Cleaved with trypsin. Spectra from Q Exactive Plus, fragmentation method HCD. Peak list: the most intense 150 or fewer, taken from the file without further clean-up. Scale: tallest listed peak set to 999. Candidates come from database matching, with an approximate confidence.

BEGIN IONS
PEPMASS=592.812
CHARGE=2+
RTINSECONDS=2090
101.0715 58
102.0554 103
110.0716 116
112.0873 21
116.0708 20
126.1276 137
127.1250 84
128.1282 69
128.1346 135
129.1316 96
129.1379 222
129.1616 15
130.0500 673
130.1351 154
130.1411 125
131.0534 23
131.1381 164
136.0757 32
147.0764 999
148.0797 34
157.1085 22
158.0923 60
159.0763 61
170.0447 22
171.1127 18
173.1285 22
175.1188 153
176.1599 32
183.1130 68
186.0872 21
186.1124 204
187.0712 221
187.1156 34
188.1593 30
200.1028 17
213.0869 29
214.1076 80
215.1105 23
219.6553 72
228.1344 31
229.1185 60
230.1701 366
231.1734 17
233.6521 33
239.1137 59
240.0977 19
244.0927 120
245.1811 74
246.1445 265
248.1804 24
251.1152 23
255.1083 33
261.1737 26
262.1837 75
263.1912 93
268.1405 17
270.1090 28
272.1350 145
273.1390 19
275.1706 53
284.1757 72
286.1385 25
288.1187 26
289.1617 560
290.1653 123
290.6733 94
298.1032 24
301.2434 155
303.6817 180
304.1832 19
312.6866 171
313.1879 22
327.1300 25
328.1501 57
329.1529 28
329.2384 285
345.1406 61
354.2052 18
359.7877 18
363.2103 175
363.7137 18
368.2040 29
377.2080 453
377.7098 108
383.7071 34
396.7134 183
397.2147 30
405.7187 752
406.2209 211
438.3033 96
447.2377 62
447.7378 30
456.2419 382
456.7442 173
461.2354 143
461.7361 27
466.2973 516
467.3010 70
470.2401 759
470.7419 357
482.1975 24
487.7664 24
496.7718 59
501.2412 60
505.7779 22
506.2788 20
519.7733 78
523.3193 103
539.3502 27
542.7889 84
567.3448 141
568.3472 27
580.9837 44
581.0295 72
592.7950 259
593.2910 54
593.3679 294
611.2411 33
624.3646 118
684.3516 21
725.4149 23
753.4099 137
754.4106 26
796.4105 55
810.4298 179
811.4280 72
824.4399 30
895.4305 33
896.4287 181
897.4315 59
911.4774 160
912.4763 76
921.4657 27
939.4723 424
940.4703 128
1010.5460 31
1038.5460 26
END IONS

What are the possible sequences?
(tmt)-VHTGEGEVQ (confidence 90%)

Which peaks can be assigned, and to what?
[(101.0715, "immonium Q"), (102.0554, "immonium E"), (110.0716, "immonium H"), (126.1276, "reporter"), (127.1250, "reporter"), (128.1282, "reporter"), (128.1346, "reporter"), (129.1316, "reporter"), (129.1379, "reporter"), (130.1351, "reporter"), (130.1411, "reporter"), (131.1381, "reporter"), (147.0764, "y1"), (148.0797, "y1 13C"), (159.0763, "int TG"), (187.0712, "int GE"), (228.1344, "y2-H2O"), (229.1185, "y2-NH3"), (230.1701, "whole tag"), (231.1734, "whole tag 13C"), (239.1137, "int HT"), (244.0927, "int GEG"), (246.1445, "y2"), (270.1090, "int TGE-H2O"), (286.1385, "int GEV"), (288.1187, "int TGE"), (301.2434, "a1"), (303.6817, "b4-H2O 2+"), (304.1832, "b4-H2O 2+ 13C"), (312.6866, "b4 2+"), (313.1879, "b4 2+ 13C"), (329.2384, "b1"), (345.1406, "int TGEG"), (368.2040, "b5-H2O 2+"), (377.2080, "b5 2+"), (377.7098, "b5 2+ 13C"), (396.7134, "b6-H2O 2+"), (397.2147, "b6-H2O 2+ 13C"), (405.7187, "b6 2+"), (406.2209, "b6 2+ 13C"), (438.3033, "a2"), (461.2354, "b7-H2O 2+"), (461.7361, "b7-H2O 2+ 13C"), (466.2973, "b2"), (467.3010, "b2 13C"), (470.2401, "b7 2+"), (470.7419, "b7 2+ 13C"), (519.7733, "b8 2+"), (539.3502, "a3"), (567.3448, "b3"), (568.3472, "b3 13C"), (624.3646, "b4"), (725.4149, "a5"), (753.4099, "b5"), (754.4106, "b5 13C"), (810.4298, "b6"), (811.4280, "b6 13C"), (911.4774, "a7"), (912.4763, "a7 13C"), (921.4657, "b7-H2O"), (939.4723, "b7"), (940.4703, "b7 13C"), (1010.5460, "a8"), (1038.5460, "b8")]

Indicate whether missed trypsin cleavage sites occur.
No site was missed.

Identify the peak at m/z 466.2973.
What appears at m/z 466.2973 is b2, namely the first 2 residues (VH), charge 1+.